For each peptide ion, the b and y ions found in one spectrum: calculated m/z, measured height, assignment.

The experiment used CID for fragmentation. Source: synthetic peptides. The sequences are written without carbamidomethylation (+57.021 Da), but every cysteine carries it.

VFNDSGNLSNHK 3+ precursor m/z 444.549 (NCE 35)
247.14 9 b2
428.72 4 y8++
485.25 2 y4
486.23 4 y9++
543.25 100 y10++
616.79 35 y11++

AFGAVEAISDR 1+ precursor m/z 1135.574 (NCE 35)
347.17 5 b4
377.18 3 y3
446.24 5 b5
490.26 6 y4
561.30 100 y5
575.28 8 b6
646.32 27 b7
690.34 7 y6
759.40 24 b8
789.41 6 y7
846.44 3 b9
860.45 7 y8
917.47 39 y9
961.46 9 b10
1064.54 4 y10

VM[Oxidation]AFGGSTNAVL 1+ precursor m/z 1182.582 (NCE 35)
522.24 1 b5
579.26 2 b6
661.35 3 y7
666.29 2 b7
718.37 8 y8
767.34 4 b8
865.44 10 y9
881.38 11 b9
936.48 14 y10
952.42 47 b10
1051.49 100 b11
1083.51 2 y11

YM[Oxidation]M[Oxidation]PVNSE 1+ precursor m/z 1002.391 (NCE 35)
311.11 11 b2
349.14 3 y3
458.14 36 b3
545.26 100 y5
555.19 2 b4
654.26 54 b5
692.29 52 y6
768.31 55 b6
839.33 4 y7
855.34 51 b7

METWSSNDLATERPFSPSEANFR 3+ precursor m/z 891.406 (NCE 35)
261.09 1 b2
362.14 5 b3
507.27 2 y4
527.75 1 y9++
548.22 4 b4
635.25 3 b5
636.31 4 y5
654.33 15 y11++
718.85 5 y12++
722.28 2 b6
723.34 2 y6
761.34 6 b13++
769.37 23 y13++
804.89 47 y14++
809.86 2 b14++
820.39 6 y7
836.32 4 b7
861.43 14 y15++
907.43 5 y8
918.95 11 y16++
926.91 2 b16++
951.35 3 b8
975.97 11 y17++
1018.95 1 b18++
1019.48 47 y18++
1054.50 4 y9
1063.00 100 y19++
1064.44 40 b9
1083.48 2 b19++
1118.99 5 b20++
1135.47 2 b10
1151.55 10 y10
1156.04 36 y20++
1206.56 48 y21++
1236.52 3 b11
1365.56 3 b12
1521.66 3 b13